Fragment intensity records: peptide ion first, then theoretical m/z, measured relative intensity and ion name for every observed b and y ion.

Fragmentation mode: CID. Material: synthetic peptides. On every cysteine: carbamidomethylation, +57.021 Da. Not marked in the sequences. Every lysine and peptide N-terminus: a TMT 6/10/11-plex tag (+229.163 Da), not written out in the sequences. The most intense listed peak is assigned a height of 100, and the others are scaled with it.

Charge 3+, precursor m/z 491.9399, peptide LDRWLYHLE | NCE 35
mz=261.14 int=6 (y2+)
mz=307.69 int=2 (b3++)
mz=398.20 int=1 (y3+)
mz=457.28 int=3 (b5++)
mz=458.28 int=3 (b2+)
mz=508.77 int=2 (y7++)
mz=538.81 int=8 (b6++)
mz=607.34 int=100 (b7++)
mz=663.88 int=5 (b8++)

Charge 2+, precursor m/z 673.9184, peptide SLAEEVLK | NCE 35
mz=317.20 int=49 (b1+)
mz=359.24 int=2 (y4++)
mz=376.28 int=6 (y1+)
mz=430.29 int=58 (b2+)
mz=459.28 int=2 (y6++)
mz=489.36 int=77 (y2+)
mz=501.32 int=55 (b3+)
mz=515.82 int=1 (y7++)
mz=588.43 int=74 (y3+)
mz=630.37 int=85 (b4+)
mz=717.47 int=66 (y4+)
mz=759.41 int=100 (b5+)
mz=846.51 int=51 (y5+)
mz=858.48 int=86 (b6+)
mz=917.55 int=99 (y6+)
mz=971.56 int=3 (b7+)
mz=1030.63 int=45 (y7+)

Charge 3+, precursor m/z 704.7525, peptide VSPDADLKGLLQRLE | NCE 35
mz=329.24 int=7 (b1+)
mz=414.75 int=1 (y7++)
mz=416.27 int=7 (b2+)
mz=417.25 int=3 (y3+)
mz=513.32 int=1 (b3+)
mz=545.30 int=10 (y4+)
mz=593.38 int=2 (y8++)
mz=628.35 int=37 (b4+)
mz=642.88 int=17 (b8++)
mz=649.92 int=100 (y9++)
mz=658.39 int=4 (y5+)
mz=671.39 int=8 (b9++)
mz=727.93 int=10 (b10++)
mz=742.95 int=43 (y11++)
mz=771.47 int=3 (y6+)
mz=784.48 int=11 (b11++)
mz=800.47 int=3 (y12++)
mz=814.41 int=42 (b6+)
mz=828.49 int=7 (y7+)
mz=848.51 int=17 (b12++)
mz=892.51 int=25 (y14++)
mz=926.56 int=2 (b13++)
mz=927.50 int=2 (b7+)